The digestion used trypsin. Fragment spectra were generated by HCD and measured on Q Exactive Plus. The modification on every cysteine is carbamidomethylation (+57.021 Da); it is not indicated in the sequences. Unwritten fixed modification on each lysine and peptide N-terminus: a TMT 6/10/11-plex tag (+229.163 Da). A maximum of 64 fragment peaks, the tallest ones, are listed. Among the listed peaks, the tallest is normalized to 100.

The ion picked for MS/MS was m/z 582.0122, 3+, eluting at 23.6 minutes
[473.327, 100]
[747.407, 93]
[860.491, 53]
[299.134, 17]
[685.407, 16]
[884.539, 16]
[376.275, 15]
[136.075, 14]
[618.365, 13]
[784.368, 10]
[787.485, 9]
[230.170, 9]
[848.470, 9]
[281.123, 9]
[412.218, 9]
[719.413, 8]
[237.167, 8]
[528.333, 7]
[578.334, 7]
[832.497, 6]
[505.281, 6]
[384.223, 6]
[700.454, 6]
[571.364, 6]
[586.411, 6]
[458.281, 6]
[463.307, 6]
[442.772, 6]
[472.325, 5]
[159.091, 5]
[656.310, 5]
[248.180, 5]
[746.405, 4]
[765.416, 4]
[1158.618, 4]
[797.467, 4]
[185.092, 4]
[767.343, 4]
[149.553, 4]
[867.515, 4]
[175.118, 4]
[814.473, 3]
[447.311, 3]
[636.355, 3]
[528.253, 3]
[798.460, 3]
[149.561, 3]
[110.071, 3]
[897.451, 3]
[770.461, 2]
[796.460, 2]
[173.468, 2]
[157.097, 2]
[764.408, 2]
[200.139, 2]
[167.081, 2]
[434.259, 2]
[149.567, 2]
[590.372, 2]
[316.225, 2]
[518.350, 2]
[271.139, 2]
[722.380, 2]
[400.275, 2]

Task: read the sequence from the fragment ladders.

Given a precursor m/z of 582.0122 and a charge of 3+, the neutral mass equals 1743.015 Da.

The y-ion series, read from the C-terminus, with a start of 19.018 (water plus a proton):
y1 376.275: +357.257 = K(+229.16)
y2 473.327: +97.052 = P
y3 586.411: +113.084 = L/I
y4 700.454: +114.043 = N
y5 787.485: +87.031 = S
y6 884.539: +97.054 = P
Last y -> MH+ (whole peptide): 859.48 = an unresolved gap

Take a proton (1.007) as the start and read the b series from the N-terminus:
b? 505.281: +504.274 = a gap (could be F + Q, or M(+15.99) + Q, after taking off the terminal +229.16, in either order)
b? 618.365: +113.084 = L/I
b? 747.407: +129.042 = E
b? 860.491: +113.084 = L/I
b? 1158.618: +298.127 = an unresolved gap
MH+ minus water minus the last b ion: 567.39 = an unresolved gap

Sequence with mass gaps: [504.274]LELPSNLPK. L is written for L/I.

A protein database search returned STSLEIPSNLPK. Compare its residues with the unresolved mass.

[+229.1629]-STS weighs 504.275, for the gap of 504.274.
Calculated mass 1743.018 Da; observed 1743.015 Da.

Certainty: confident, 99%
Peak assignments:
- y2, 473.327
- b5, 747.407
- b6, 860.491
- PSN internal, 299.134
- y6, 884.539
- y1, 376.275
- b4, 618.365
- y5, 787.485
- intact tag, 230.170
- PSN-H2O internal, 281.123
- IPSN internal, 412.218
- a5, 719.413
- y2^2+, 237.167
- a6, 832.497
- b3, 505.281
- y4, 700.454
- y3, 586.411
- y6^2+, 442.772
- b9, 1158.618
- PS internal, 185.092
- y6-NH3, 867.515
- y5-NH3, 770.461
- PS-CO internal, 157.097
- PS-H2O internal, 167.081
- y6-NH3^2+, 434.259
- a4, 590.372